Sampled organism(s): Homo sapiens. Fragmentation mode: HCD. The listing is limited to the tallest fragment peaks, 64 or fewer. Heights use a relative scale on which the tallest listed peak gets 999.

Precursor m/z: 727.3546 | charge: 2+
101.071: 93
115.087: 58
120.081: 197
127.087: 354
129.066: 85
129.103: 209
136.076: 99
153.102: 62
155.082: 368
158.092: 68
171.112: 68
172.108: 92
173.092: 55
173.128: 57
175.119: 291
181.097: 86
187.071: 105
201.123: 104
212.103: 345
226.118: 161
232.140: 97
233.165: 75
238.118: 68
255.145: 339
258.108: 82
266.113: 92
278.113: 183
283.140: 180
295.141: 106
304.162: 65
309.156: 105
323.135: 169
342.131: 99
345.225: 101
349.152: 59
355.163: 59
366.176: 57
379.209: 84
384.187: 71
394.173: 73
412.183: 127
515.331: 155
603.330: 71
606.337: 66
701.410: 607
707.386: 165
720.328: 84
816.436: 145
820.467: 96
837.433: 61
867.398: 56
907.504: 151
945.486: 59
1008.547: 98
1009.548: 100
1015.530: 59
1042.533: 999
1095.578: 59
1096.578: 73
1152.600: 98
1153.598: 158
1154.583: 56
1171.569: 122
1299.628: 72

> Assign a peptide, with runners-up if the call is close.
GPGAEPEDWGILGR (prob. 99%)

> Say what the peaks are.
| m/z | ion |
|---|---|
| 101.071 | internal GA-CO |
| 127.087 | a2 |
| 129.066 | internal GA |
| 155.082 | b2 |
| 158.092 | y1-NH3 |
| 171.112 | internal GI |
| 175.119 | y1 |
| 212.103 | b3 |
| 226.118 | internal PGA |
| 232.140 | y2 |
| 255.145 | a4 |
| 258.108 | internal GAE |
| 283.140 | b4 |
| 342.131 | internal PED |
| 345.225 | y3 |
| 355.163 | internal PGAE |
| 384.187 | a5 |
| 394.173 | b5-H2O |
| 412.183 | b5 |
| 515.331 | y5 |
| 701.410 | y6 |
| 816.436 | y7 |
| 945.486 | y8 |
| 1042.533 | y9 |
| 1171.569 | y10 |
| 1299.628 | y12 |

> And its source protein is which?
Apolipoprotein B receptor (APOBR, Q0VD83), residues 267 to 280.